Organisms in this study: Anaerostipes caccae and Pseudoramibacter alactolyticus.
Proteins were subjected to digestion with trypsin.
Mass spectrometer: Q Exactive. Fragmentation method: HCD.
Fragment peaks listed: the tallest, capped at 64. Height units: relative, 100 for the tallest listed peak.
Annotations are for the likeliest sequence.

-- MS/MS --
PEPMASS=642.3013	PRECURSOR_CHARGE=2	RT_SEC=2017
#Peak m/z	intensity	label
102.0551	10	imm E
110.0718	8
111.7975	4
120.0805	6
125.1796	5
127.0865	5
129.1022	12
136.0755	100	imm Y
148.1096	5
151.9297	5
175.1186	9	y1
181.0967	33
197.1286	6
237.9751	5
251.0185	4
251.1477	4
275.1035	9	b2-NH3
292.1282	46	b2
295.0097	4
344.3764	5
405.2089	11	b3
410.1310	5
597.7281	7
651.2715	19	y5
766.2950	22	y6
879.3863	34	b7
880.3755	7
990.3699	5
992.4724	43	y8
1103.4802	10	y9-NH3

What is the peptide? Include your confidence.
YQLLDMDTER (99%)

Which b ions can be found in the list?
b2, b3 and b7.

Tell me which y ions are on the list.
y1, y5, y6 and y8.

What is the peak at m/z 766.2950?
m/z 766.2950 corresponds to y6, i.e. the last 6 residues (DMDTER), charge 1+.